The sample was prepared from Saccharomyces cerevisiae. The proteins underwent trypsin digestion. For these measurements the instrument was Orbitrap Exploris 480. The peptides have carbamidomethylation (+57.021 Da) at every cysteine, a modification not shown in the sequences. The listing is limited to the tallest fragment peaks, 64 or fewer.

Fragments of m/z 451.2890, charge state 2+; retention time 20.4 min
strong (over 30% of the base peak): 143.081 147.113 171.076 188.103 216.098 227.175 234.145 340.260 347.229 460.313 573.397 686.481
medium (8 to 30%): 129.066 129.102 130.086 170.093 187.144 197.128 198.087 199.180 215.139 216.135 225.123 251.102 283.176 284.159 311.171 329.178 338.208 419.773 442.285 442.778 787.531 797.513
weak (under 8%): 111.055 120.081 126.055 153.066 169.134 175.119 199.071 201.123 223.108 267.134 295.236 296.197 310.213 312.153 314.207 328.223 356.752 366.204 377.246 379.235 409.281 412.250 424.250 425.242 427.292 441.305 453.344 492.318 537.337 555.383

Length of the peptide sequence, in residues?
Residues: 8.

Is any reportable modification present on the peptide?
The answer is no.

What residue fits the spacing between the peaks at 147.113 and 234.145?
That is a gap of 87.032, so it matches serine (S) (residue mass 87.032).

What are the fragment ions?
129.102 (y1-H2O); 130.086 (y1-NH3); 147.113 (y1); 187.144 (int. TL-CO); 188.103 (a2); 197.128 (int. TL-H2O); 198.087 (b2-H2O); 199.071 (b2-NH3); 199.180 (int. LL-CO); 201.123 (int. LS); 215.139 (int. TL); 216.098 (b2); 216.135 (y2-H2O); 227.175 (int. LL); 234.145 (y2); 296.197 (int. LLS-H2O); 310.213 (int. TLL-H2O); 311.171 (b3-H2O); 312.153 (b3-NH3); 314.207 (int. LLS); 328.223 (int. TLL); 329.178 (b3); 340.260 (int. LLL); 347.229 (y3); 425.242 (b4-NH3); 427.292 (int. LLLS); 441.305 (int. TLLL); 442.285 (prec-H2O++); 442.778 (prec-NH3++); 453.344 (int. LLLL); 460.313 (y4); 537.337 (b5-H2O); 555.383 (y5-H2O); 573.397 (y5); 686.481 (y6); 787.531 (y7)

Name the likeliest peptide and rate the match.
1. NTLLLLSK (99%)

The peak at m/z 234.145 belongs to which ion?
m/z: 234.145 | Ion: y2 | Description: the last 2 residues (SK), charge 1+